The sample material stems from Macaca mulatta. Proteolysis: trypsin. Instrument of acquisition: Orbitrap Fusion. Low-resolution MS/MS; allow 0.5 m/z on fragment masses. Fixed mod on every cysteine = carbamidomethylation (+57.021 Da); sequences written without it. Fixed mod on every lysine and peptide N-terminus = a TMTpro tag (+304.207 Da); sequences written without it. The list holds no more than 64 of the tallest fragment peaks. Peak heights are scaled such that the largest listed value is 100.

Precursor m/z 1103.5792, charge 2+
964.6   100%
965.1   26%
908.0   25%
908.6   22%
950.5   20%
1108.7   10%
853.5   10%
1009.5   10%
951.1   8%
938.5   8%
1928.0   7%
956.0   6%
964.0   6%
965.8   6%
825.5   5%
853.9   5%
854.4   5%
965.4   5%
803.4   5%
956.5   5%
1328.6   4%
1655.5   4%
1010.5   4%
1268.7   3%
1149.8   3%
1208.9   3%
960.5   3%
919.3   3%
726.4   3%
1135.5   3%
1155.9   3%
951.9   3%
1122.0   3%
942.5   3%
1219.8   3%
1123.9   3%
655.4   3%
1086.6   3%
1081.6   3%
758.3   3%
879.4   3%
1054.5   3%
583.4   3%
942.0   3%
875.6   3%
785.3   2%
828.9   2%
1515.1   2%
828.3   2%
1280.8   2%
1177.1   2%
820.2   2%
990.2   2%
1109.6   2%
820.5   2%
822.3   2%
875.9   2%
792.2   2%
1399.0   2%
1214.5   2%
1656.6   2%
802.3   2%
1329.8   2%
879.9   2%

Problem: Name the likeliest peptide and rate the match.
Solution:
  VNHAVLAVGYGEENGIPY - 0.99

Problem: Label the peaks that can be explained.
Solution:
964.6,b(16)++
908.0,b(15)++
1108.7,b(8)+
1009.5,b(7)+
938.5,b(6)+
1928.0,b(16)+
825.5,b(5)+
803.4,y(7)-H2O+
1328.6,b(10)+
1010.5,b(7)+ isotope
1268.7,y(12)+
726.4,b(4)+
655.4,b(3)+
1109.6,b(8)+ isotope
1329.8,b(10)+ isotope

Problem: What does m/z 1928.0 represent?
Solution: The peak at m/z 1928.0 is b(16)+: the first 16 residues (VNHAVLAVGYGEENGI), charge 1+.

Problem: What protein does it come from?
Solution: Pro-cathepsin H (CTSH, F6R7P5), residues 279 to 296 (shared; other genes: 1).